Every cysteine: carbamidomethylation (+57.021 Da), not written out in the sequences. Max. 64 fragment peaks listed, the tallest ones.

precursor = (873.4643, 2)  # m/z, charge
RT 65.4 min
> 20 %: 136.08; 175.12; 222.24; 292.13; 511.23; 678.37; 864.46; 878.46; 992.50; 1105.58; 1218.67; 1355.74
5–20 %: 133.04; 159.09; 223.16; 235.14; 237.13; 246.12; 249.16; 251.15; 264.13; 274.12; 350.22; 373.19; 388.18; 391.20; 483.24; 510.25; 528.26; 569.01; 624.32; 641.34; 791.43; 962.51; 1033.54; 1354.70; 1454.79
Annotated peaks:
136.08,imm Y
175.12,y1
223.16,int. HL-CO
237.13,int. VH
251.15,int. HL
264.13,a2
274.12,b2-H2O
292.13,b2
350.22,int. VHL
373.19,b3-H2O
388.18,y3-NH3
391.20,b3
510.25,b4-H2O
511.23,b4-NH3
528.26,b4
624.32,b5-NH3
641.34,b5
678.37,y12^2+
791.43,y7
864.46,precursor-H2O^2+
878.46,y8
992.50,y9
1105.58,y10
1218.67,y11
1355.74,y12
1454.79,y13
What it could be:
* QYVHLLNSTLTATER: confident, 99%
PTMs: none
Precursor mass error: +1.9 ppm
Matched intensity: 77%
Source protein: serine--tRNA ligase (KK1_007018, A0A151U4W3)
Species: Cajanus cajan
Residues the ladder does not order: Q1-Y2, T9-E14

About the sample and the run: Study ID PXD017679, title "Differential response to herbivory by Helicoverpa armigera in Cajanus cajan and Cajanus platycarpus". The sample was prepared from Cajanus cajan. Experimental condition: material: leaf. Proteins were cut into peptides with trypsin. The spectra were recorded on Q Exactive HF.